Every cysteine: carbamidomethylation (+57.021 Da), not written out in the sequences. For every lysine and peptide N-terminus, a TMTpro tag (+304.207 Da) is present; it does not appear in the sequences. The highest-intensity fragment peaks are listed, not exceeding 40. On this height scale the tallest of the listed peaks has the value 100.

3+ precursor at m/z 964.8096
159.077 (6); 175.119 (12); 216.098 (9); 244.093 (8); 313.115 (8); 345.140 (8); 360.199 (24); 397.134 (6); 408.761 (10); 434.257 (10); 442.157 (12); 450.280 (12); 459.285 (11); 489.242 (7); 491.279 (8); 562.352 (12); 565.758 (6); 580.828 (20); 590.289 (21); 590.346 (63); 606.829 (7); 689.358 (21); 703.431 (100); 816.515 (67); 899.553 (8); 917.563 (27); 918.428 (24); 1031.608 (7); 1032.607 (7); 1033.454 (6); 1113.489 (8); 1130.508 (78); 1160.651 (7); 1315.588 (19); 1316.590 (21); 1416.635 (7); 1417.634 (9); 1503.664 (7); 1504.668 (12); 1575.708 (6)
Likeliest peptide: EGVILTNESAASTGQPDNDVTEGQR
Posterior probability: 99%
Cleavages seen: 19 of 24
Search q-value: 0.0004
Taxon: Homo sapiens
Observed mass: 2891.407 Da
Residues whose order the peaks leave open: S9-A11, G14-Q15, N18-D19, G23-Q24
Fragment matches:
159.077  int(SA)
175.119  y1+
216.098  int(TN)
244.093  int(NE)
345.140  int(TNE)
360.199  y3+
434.257  b1+
442.157  int(PDND)
489.242  y4+
491.279  b2+
562.352  a3+
565.758  y10++
590.289  y5+
590.346  b3+
689.358  y6+
703.431  b4+
816.515  b5+
899.553  b6-H2O+
917.563  b6+
918.428  y8+
1031.608  b7+
1032.607  b7+ isotope
1033.454  y9+
1113.489  y10-NH3+
1130.508  y10+
1160.651  b8+
1315.588  y12+
1316.590  y12+ isotope
1416.635  y13+
1417.634  y13+ isotope
1503.664  y14+
1504.668  y14+ isotope

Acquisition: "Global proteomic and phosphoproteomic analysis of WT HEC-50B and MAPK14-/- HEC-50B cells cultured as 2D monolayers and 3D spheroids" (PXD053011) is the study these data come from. The sample was obtained from Homo sapiens. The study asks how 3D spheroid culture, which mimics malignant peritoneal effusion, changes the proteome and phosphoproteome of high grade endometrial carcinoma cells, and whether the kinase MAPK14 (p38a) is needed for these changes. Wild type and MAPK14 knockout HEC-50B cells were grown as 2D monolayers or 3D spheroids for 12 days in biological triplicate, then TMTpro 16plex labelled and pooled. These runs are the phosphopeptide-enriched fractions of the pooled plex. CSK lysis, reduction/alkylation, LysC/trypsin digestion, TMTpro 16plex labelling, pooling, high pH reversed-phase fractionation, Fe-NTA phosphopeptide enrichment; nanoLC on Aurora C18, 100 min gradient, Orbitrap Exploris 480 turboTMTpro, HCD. Sample details: strain: HEC-50B; material: cells; time: 12 days culture; extract: phosphopeptides (Fe-NTA enrichment); mixed conditions: wild type and MAPK14 knockout, 2D monolayer and 3D spheroid; fraction: 2. Proteolysis was carried out with trypsin. Run on Orbitrap Exploris 480, fragmented with HCD.